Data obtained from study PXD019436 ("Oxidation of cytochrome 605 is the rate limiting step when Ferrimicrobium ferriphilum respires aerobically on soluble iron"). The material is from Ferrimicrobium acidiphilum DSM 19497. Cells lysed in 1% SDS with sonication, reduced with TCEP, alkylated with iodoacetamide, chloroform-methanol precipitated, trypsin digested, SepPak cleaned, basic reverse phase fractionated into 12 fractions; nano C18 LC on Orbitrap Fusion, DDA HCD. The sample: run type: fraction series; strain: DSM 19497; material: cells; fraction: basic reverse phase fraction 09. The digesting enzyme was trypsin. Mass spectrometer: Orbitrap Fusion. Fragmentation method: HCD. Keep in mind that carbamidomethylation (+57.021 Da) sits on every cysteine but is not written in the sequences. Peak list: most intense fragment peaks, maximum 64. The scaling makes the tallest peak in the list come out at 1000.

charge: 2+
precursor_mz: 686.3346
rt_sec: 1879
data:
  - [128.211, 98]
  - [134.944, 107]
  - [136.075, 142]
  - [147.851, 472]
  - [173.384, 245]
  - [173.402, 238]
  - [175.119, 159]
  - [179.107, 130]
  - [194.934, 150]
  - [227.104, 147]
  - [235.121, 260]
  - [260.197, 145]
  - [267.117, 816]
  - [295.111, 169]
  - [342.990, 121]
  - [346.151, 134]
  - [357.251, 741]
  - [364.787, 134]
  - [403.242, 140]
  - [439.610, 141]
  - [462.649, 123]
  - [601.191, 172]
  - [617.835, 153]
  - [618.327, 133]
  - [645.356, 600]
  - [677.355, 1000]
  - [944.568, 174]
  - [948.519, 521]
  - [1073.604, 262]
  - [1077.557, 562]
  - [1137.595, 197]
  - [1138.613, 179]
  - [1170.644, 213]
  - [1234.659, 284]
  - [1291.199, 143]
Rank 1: MYEGGNSYIPLK
Confidence in the match: probable
Mods: none
Elemental formula: C62H94N14O19S
Precursor error: +0.4 ppm
Explained intensity: 33%
Bond coverage: 4 of 11
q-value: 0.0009
Protein match: Protein translocase subunit SecY (secY, A0A0D8FYR4)
Taxon: Ferrimicrobium acidiphilum
Ion assignments: immonium Y 136.075, y2 260.197, a2 267.117, b2 295.111, y3 357.251, y9 948.519, y10 1077.557